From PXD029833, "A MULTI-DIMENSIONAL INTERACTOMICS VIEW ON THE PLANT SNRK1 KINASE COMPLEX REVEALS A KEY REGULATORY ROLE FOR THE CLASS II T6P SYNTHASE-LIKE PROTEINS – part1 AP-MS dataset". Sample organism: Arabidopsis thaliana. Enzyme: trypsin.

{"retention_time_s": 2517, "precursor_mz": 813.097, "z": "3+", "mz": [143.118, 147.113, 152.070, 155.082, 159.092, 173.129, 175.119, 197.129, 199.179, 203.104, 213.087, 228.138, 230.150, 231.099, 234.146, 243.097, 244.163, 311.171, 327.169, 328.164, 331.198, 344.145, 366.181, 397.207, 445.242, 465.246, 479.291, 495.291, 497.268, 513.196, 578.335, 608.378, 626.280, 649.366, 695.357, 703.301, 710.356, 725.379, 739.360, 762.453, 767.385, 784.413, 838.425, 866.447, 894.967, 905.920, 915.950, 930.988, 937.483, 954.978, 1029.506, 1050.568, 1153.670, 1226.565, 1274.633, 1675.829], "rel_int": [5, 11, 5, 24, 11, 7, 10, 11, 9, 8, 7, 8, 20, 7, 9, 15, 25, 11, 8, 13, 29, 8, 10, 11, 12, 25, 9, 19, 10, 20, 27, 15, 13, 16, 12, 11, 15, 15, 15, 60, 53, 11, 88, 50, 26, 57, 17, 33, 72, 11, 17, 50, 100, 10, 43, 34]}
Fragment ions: 147.113 is y1, 155.082 is b2, 234.146 is y2, 311.171 is internal-PGGV, 327.169 is y6²⁺, 331.198 is y3, 366.181 is b5, 445.242 is y4, 465.246 is b6, 495.291 is internal-PGGVLA, 513.196 is internal-PEDGN, 578.335 is b7, 626.280 is internal-PEDGNL, 649.366 is b8, 710.356 is y7, 725.379 is y15²⁺, 762.453 is b9, 767.385 is y8, 838.425 is y17²⁺, 866.447 is y9, 894.967 is y18²⁺, 937.483 is y10, 1050.568 is y11, 1274.633 is b14, 1675.829 is y17
Matches:
1. GPPGGVLALPEDGNLLAVGGHANPSK [confident, 99%]
Modifications: none; Molecular formula: C107H173N31O34; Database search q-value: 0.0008